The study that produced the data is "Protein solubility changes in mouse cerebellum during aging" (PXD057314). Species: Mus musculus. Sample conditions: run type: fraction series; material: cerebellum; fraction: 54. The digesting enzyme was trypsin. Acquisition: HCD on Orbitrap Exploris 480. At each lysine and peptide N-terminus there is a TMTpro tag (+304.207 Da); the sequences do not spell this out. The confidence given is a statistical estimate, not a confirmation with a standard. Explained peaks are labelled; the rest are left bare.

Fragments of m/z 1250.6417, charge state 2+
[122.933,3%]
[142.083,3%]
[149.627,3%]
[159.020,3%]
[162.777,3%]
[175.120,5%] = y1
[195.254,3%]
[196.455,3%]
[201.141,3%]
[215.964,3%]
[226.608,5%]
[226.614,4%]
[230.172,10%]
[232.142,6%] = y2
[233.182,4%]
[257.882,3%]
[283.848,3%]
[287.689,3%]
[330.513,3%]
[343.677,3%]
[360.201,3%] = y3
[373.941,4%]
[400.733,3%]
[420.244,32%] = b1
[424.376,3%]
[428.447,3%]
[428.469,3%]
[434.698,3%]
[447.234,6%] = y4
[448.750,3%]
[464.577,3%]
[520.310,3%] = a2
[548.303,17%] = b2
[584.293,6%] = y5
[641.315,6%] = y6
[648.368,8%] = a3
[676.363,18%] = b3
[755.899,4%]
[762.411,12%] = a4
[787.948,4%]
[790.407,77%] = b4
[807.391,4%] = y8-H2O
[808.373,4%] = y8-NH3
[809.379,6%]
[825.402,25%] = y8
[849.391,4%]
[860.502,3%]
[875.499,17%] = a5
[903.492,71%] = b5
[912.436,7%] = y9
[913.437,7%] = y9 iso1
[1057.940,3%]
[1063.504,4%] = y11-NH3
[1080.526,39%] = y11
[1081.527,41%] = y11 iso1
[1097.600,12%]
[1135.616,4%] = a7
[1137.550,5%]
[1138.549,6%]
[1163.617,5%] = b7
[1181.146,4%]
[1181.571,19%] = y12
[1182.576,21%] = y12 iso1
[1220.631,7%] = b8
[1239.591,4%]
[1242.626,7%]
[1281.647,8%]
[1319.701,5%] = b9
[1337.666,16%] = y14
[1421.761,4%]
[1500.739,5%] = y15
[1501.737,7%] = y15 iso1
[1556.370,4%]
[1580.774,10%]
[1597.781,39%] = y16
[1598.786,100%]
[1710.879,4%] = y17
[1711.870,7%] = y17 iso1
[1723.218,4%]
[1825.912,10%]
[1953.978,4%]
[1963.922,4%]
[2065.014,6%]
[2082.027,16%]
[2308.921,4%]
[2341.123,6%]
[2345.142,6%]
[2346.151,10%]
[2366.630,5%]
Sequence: DQQNLPYGVTPASPSGHSQGR, 0.99
Mods: only the fixed ones
Chemical formula: C100[13C]7H167N31[15N]2O36
Explained intensity: 61%
Bonds covered: 18 of 20
Source protein: Serine/threonine-protein kinase MARK2 (Mark2, Q05512)
Residues: 604-624
Measured neutral mass: 2499.269 Da
Order not shown by the fragments: P11-A12, P14-S15